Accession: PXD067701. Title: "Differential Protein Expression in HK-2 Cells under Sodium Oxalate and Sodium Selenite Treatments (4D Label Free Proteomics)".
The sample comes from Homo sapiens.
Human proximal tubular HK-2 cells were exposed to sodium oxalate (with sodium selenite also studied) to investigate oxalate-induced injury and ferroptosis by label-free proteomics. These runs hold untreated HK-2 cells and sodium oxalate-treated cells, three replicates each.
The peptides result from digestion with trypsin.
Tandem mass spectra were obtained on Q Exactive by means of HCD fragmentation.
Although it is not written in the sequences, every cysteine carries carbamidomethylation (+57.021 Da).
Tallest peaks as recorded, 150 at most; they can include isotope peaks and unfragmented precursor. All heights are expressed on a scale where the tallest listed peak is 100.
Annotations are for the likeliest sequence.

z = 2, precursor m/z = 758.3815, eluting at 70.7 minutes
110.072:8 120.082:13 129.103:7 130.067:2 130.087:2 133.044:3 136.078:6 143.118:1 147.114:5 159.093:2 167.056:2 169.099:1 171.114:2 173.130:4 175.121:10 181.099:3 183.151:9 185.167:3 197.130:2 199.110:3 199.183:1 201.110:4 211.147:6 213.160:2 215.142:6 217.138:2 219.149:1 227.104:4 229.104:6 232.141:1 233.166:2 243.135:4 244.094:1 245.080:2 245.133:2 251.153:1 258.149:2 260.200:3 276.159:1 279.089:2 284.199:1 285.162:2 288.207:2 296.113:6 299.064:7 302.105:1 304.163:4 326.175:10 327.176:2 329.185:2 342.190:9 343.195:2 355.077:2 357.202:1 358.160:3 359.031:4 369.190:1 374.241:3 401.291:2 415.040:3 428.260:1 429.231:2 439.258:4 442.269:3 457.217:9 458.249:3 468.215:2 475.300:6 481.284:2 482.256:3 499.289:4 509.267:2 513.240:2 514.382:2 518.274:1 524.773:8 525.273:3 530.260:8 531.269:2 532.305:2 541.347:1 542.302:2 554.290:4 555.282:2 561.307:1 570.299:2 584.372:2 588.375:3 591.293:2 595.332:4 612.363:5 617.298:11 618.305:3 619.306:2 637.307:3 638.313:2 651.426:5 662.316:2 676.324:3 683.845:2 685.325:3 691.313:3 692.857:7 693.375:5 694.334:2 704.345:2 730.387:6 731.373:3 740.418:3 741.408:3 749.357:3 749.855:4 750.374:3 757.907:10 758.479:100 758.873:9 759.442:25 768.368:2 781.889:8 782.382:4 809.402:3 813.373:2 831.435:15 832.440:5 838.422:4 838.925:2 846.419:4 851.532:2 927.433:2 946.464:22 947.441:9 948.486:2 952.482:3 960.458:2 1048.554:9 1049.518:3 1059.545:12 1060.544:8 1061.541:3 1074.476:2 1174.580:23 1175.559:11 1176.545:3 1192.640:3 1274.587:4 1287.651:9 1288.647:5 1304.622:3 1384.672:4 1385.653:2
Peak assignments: y1+ +R (175.121), y2+ +E (304.163), y4+ +PE (530.260), y5+ +S (617.298), y6+ +L (730.387), y7+ +T (831.435), y8+ +D (946.464), y9+ +L (1059.545), y10+ +D (1174.580), y11+ +I (1287.651), y12++ +P (692.857), b2+ +MP (229.104), b3+ +I (342.190), b4+ +D (457.217), b5+ +L (570.299), b6+ +D (685.325), y4-NH3+ (513.240), y12-H2O++ (683.845), b7-H2O+ (768.368), a2+ (201.110), p-H2O++ (749.357), p-NH3++ (749.855), internal-PID (326.175), internal-PIDL (439.258), internal-PIDLD (554.290), internal-PID M+1 (327.176), b3+ M+1 (343.195), y5+ M+1 (618.305), y5+ M+2 (619.306), y7+ M+1 (832.440), y9+ M+1 (1060.544), y9+ M+2 (1061.541), y11+ M+1 (1288.647)
Proposed sequence: MPIDLDTLSPEER
Estimated confidence: 99%
Formula: C64H106N16O24S | Monoisotopic mass: 1514.7287 Da | Error: +13.0 ppm | Share of listed intensity explained: 30% | Backbone bonds with an ion: 11 of 12 | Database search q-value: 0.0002 | Protein: Large ribosomal subunit protein mL55 (MRPL55, Q7Z7F7) | Position in protein: 77-89 | Neutral mass: 1514.748 Da | Peptide ends: one end was not made by the enzyme | Order not fixed by the main ion series: P10-E11